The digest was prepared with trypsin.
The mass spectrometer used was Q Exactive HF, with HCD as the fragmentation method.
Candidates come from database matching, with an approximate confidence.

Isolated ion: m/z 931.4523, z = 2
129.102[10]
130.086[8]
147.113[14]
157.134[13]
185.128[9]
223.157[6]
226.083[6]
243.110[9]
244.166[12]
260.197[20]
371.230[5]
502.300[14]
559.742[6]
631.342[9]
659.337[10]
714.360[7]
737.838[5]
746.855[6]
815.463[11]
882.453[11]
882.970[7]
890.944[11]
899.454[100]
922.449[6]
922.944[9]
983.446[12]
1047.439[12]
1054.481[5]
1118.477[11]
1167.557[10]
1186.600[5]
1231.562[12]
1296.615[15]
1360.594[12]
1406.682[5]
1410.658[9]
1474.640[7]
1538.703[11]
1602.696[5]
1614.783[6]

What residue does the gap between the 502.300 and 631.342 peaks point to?
Observed difference: 129.042. Matching residue: glutamate (E). Residue mass: 129.043.

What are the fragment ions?
y1 147.113
y2 260.197
y4 502.300
y5 631.342
y7 815.463
b2 185.128
b9 1047.439
b10 1118.477
b10²⁺ 559.742
b11 1231.562
b12 1360.594
b13 1474.640
b14 1602.696
y1-H2O 129.102
y1-NH3 130.086
y3-NH3 371.230
b9-CH4SO 983.446
b10-CH4SO 1054.481
b11-CH4SO 1167.557
b13-CH4SO 1410.658
b14-CH4SO 1538.703
a2 157.134
precursor-CH4SO²⁺ 899.454
precursor-H2O²⁺ 922.449
precursor-NH3²⁺ 922.944
int NQ 243.110

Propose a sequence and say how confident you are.
ALADEERM[Oxidation]DALENQLK
Posterior probability: 99%